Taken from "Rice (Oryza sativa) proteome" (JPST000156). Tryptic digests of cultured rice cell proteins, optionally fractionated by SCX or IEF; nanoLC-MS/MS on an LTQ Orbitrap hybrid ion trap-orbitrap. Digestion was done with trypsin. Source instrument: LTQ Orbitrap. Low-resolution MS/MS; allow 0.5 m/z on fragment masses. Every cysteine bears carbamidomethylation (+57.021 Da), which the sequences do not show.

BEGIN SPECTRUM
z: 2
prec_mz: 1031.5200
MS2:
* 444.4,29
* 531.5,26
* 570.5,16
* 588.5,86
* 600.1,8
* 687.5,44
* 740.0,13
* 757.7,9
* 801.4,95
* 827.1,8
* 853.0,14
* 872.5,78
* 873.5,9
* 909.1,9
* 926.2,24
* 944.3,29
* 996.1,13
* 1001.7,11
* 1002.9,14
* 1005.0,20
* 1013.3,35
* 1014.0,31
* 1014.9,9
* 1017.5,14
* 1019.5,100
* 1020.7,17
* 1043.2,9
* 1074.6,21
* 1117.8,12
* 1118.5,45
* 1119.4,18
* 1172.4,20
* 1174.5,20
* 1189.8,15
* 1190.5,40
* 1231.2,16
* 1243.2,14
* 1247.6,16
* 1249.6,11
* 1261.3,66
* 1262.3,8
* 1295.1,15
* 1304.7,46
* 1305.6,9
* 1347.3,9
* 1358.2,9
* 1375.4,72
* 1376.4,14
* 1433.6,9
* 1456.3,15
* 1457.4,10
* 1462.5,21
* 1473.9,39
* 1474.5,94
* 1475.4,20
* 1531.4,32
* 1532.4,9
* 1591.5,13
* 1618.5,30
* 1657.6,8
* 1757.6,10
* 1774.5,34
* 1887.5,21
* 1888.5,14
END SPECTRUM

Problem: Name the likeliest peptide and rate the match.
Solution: DELLESAGEVFANVGSGVLR - 99%

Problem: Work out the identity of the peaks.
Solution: 444.4: y4, 588.5: y6, 687.5: y7, 801.4: y8, 872.5: y9, 1019.5: y10, 1118.5: y11, 1247.6: y12, 1304.7: y13, 1462.5: y15, 1591.5: y16, 853.0: y17^2, 600.1: b5, 944.3: b9, 1043.2: b10, 1190.5: b11, 1261.3: b12, 1474.5: b14, 1531.4: b15, 1618.5: b16, 1774.5: b18, 926.2: b9-H2O, 1172.4: b11-H2O, 1657.6: b17-H2O, 1757.6: b18-NH3, 1375.4: b13 or y14, 873.5: y9 13C, 1020.7: y10 13C, 1119.4: y11 13C, 1262.3: b12 13C, 1305.6: y13 13C, 1475.4: b14 13C, 1532.4: b15 13C